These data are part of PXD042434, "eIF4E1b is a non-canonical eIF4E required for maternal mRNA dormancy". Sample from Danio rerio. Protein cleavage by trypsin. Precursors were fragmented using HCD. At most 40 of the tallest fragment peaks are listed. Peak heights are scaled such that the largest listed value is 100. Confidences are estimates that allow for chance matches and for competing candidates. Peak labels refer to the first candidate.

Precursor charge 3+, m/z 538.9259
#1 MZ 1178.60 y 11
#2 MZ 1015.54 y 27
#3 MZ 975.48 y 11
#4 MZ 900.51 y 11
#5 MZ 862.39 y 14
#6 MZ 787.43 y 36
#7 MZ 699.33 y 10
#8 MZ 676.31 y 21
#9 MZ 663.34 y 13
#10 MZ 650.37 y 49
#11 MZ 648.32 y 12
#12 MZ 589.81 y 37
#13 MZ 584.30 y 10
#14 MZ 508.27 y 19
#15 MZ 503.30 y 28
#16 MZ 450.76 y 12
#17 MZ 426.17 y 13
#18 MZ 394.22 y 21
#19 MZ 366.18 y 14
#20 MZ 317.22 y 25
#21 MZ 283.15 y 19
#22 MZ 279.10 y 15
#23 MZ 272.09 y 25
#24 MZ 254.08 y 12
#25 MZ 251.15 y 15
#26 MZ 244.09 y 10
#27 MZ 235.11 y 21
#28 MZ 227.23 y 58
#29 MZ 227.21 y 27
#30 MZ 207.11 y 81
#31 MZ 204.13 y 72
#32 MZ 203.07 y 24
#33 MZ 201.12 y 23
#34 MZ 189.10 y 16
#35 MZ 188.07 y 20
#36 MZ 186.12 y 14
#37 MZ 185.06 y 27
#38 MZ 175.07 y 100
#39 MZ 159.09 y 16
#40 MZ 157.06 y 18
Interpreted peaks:
- 159.09: Imm-W
- 175.07: a2
- 185.06: b2-H2O
- 186.12: y2-H2O
- 203.07: b2
- 204.13: y2
- 207.11: internal SF-CO
- 235.11: internal SF
- 251.15: internal LH
- 272.09: b3-H2O
- 279.10: internal YD
- 317.22: y3
- 366.18: internal DLH
- 394.22: y6++
- 426.17: internal FYD
- 450.76: y7++
- 503.30: y4
- 508.27: y8++
- 584.30: internal LHFW
- 589.81: y9++
- 650.37: y5
- 663.34: y10++
- 787.43: y6
- 900.51: y7
- 1015.54: y8
- 1178.60: y9
Sequences that fit:
1) DSSFYDLHFWLGK (confidence 0.99)
Chemical formula: C78H103N17O21
Error: +2.7 ppm
Intensity explained: 73%
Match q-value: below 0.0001
Source protein: Macrophage-capping protein (scin, Q1LYK7)
Location: 54-66
Protein's organism: Danio rerio
Order not shown by the fragments: D1-S2, G12-K13